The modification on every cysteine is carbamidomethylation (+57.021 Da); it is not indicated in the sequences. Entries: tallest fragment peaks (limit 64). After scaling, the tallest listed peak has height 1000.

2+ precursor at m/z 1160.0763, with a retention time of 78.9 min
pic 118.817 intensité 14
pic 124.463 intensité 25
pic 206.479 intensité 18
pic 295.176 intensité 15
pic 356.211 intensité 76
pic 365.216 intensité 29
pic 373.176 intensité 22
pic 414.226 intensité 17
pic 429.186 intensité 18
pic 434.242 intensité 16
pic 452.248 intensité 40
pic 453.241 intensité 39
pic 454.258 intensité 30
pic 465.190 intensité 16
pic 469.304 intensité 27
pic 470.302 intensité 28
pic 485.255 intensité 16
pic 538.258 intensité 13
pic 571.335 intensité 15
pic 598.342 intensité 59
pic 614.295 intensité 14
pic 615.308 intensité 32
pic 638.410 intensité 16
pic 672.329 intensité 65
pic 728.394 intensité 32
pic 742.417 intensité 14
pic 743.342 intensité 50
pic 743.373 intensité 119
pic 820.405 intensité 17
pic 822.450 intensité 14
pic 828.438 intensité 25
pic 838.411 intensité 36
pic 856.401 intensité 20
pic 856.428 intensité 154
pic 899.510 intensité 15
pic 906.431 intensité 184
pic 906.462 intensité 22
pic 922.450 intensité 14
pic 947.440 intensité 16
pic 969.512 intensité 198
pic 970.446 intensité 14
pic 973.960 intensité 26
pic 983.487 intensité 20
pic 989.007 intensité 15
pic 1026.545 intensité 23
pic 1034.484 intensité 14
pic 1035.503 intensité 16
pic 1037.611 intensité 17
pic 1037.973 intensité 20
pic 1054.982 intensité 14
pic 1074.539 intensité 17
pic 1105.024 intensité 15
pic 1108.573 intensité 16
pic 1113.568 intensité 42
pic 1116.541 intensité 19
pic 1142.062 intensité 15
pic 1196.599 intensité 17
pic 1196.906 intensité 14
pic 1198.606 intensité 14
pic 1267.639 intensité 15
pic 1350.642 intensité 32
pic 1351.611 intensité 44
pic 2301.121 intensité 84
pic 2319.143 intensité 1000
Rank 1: LLEIEEELGSTAQYAGYSAFK (0.99)
PTMs: none | Elemental formula: C105H159N23O36 | Share of listed intensity explained: 72% | Stretches of unproven order: L1-E3, T11-A12, A19-K21
What each peak is:
m/z 356.211: b3
m/z 365.216: y3
m/z 434.242: y4-H2O
m/z 452.248: y4
m/z 469.304: b4
m/z 485.255: internal LEIE
m/z 598.342: b5
m/z 615.308: y5
m/z 672.329: y6
m/z 743.373: y7
m/z 838.411: b7-H2O
m/z 856.428: b7
m/z 906.431: y8
m/z 969.512: b8
m/z 973.960: y18-NH3²⁺
m/z 1026.545: b9
m/z 1034.484: y9
m/z 1037.973: y19-H2O²⁺
m/z 1113.568: b10
m/z 1196.599: b11-H2O
m/z 1267.639: b12-H2O
m/z 1350.642: y13
m/z 2319.143: prec

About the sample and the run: Digestion of the proteins employed trypsin.